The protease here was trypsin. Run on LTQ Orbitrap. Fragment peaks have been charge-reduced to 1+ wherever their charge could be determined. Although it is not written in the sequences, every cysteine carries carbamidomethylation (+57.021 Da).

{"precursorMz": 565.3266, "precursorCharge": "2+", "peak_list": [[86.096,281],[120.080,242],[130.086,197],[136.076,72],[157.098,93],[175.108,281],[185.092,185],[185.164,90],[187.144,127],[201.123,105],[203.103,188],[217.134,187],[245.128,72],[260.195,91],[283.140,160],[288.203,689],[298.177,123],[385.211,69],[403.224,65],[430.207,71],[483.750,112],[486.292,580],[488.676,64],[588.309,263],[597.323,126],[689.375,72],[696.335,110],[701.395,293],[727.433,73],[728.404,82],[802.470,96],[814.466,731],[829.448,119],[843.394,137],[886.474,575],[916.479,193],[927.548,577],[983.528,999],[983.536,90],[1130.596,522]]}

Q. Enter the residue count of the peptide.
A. Number of residues: 10.

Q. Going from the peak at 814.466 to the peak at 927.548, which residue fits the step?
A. The separation is 113.082, consistent with leucine or isoleucine (L/I) at residue mass 113.084.

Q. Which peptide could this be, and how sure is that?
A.
#1 TTLSLQPELK (very strong, 99%)

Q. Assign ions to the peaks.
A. 86.096 (imm(L/I)) | 130.086 (y1-NH3) | 175.108 (a2) | 185.092 (b2-H2O) | 203.103 (b2) | 260.195 (y2) | 298.177 (b3-H2O) | 385.211 (b4-H2O) | 486.292 (y4) | 597.323 (y5-NH3) | 727.433 (y6) | 814.466 (y7) | 927.548 (y8) | 983.536 (b9)

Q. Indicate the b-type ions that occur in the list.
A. b2 and b9.

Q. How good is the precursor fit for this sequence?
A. The theoretical m/z is 565.3268, which gives an error of -0.3 ppm.

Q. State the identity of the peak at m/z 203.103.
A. m/z 203.103 represents b2, namely the first 2 residues (TT), charge 1+.

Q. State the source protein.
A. Outer membrane protein beta-barrel domain-containing protein (TDE_2508, Q73JV3), residues 326 to 335.